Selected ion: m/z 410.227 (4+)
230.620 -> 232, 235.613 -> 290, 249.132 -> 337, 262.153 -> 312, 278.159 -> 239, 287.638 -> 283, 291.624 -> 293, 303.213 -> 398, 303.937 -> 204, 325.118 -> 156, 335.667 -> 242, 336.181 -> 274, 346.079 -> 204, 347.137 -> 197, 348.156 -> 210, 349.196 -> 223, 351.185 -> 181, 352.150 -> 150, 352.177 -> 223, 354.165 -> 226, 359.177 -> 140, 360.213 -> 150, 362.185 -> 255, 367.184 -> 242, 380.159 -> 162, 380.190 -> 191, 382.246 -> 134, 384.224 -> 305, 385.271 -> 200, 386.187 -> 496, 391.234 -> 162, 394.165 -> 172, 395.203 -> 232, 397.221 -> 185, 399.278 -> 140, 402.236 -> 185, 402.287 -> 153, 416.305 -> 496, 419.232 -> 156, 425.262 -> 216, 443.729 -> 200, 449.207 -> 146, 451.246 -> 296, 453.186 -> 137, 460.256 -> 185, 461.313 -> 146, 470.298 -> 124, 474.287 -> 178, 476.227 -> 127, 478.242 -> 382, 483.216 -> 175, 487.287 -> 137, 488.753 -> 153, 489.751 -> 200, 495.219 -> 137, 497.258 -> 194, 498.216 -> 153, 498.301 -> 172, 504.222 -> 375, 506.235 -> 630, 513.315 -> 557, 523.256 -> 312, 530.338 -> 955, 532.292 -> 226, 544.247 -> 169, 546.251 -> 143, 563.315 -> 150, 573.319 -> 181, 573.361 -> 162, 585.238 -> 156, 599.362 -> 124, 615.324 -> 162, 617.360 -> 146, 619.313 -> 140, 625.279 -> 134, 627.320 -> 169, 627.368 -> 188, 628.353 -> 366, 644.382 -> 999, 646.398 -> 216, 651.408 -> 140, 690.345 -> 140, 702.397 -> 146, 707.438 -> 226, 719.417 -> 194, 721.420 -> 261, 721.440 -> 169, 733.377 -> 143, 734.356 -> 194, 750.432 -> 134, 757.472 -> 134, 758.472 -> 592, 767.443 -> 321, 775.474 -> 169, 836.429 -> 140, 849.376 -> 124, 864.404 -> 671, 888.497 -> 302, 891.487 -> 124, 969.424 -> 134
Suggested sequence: QKEHLNMLNNLKR
Probability: 99%
Competing matches: n/a
Mods: none | Calculated monoisotopic mass: 1636.8831 Da | Intensity explained: 29% | Backbone bonds with an ion: 7 of 12 | Protein's organism: Caulobacter vibrioides | Measured neutral mass: 1636.879 Da | Order not shown by the fragments: Q1-H4, L5-N6, K12-R13
Interpreted peaks: 303.213 y2 | 367.184 b6-NH3^2+ | 380.190 internal EHL | 395.203 internal KEH | 399.278 y3-NH3 | 416.305 y3 | 488.753 b8-H2O^2+ | 506.235 b4-NH3 | 513.315 y4-NH3 | 523.256 b4 | 530.338 y4 | 619.313 b5-NH3 | 627.368 y5-NH3 | 644.382 y5 | 733.377 b6-NH3 | 757.472 y6 | 864.404 b7-NH3 | 888.497 y7

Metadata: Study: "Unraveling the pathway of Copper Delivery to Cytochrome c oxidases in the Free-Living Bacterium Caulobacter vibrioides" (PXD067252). The specimen is from Caulobacter vibrioides NA1000. Recorded for this sample: strain: NA1000; material: whole cells. Proteolysis was carried out with trypsin. Spectra from timsTOF Pro.